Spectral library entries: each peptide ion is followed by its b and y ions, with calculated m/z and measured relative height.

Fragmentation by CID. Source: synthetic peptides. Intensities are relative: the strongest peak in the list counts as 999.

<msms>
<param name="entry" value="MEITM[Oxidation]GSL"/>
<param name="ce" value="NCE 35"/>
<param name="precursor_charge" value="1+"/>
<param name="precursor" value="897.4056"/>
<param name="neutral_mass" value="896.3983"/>
<peaks>
  <Peak mass="261.090" h="11" ann="b2"/>
  <Peak mass="374.174" h="74" ann="b3"/>
  <Peak mass="423.191" h="223" ann="y4"/>
  <Peak mass="475.222" h="64" ann="b4"/>
  <Peak mass="524.238" h="819" ann="y5"/>
  <Peak mass="622.258" h="468" ann="b5"/>
  <Peak mass="637.323" h="457" ann="y6"/>
  <Peak mass="679.279" h="298" ann="b6"/>
  <Peak mass="766.365" h="999" ann="y7"/>
</peaks>
</msms>

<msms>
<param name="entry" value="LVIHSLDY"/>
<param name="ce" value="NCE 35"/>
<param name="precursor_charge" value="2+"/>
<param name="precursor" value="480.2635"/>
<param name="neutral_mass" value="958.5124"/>
<peaks>
  <Peak mass="182.081" h="450" ann="y1"/>
  <Peak mass="213.160" h="200" ann="b2"/>
  <Peak mass="297.108" h="340" ann="y2"/>
  <Peak mass="326.244" h="10" ann="b3"/>
  <Peak mass="374.187" h="40" ann="y6(2+)"/>
  <Peak mass="389.727" h="170" ann="b7(2+)"/>
  <Peak mass="410.192" h="10" ann="y3"/>
  <Peak mass="423.721" h="20" ann="y7(2+)"/>
  <Peak mass="463.303" h="80" ann="b4"/>
  <Peak mass="497.224" h="30" ann="y4"/>
  <Peak mass="550.335" h="30" ann="b5"/>
  <Peak mass="634.283" h="50" ann="y5"/>
  <Peak mass="663.419" h="340" ann="b6"/>
  <Peak mass="747.367" h="669" ann="y6"/>
  <Peak mass="778.446" h="999" ann="b7"/>
  <Peak mass="846.436" h="40" ann="y7"/>
</peaks>
</msms>

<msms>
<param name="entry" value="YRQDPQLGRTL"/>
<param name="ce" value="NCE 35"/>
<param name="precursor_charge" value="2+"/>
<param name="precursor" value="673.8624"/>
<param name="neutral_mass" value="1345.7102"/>
<peaks>
  <Peak mass="320.172" h="30" ann="b2"/>
  <Peak mass="389.251" h="20" ann="y3"/>
  <Peak mass="446.272" h="20" ann="y4"/>
  <Peak mass="557.791" h="30" ann="b9(2+)"/>
  <Peak mass="559.356" h="10" ann="y5"/>
  <Peak mass="563.257" h="999" ann="b4"/>
  <Peak mass="608.315" h="40" ann="b10(2+)"/>
  <Peak mass="784.468" h="979" ann="y7"/>
  <Peak mass="901.453" h="20" ann="b7"/>
  <Peak mass="1027.553" h="20" ann="y9"/>
</peaks>
</msms>

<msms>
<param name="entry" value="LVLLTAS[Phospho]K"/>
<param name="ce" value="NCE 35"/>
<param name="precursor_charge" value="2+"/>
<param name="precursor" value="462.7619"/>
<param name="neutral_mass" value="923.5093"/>
<peaks>
  <Peak mass="147.113" h="20" ann="y1"/>
  <Peak mass="213.160" h="500" ann="b2"/>
  <Peak mass="314.111" h="20" ann="y2"/>
  <Peak mass="326.244" h="150" ann="b3"/>
  <Peak mass="356.686" h="30" ann="y6(2+)"/>
  <Peak mass="385.148" h="60" ann="y3"/>
  <Peak mass="406.220" h="30" ann="y7(2+)"/>
  <Peak mass="439.328" h="110" ann="b4"/>
  <Peak mass="486.196" h="200" ann="y4"/>
  <Peak mass="540.376" h="50" ann="b5"/>
  <Peak mass="599.280" h="230" ann="y5"/>
  <Peak mass="611.413" h="20" ann="b6"/>
  <Peak mass="712.364" h="999" ann="y6"/>
  <Peak mass="778.411" h="10" ann="b7"/>
  <Peak mass="811.432" h="30" ann="y7"/>
</peaks>
</msms>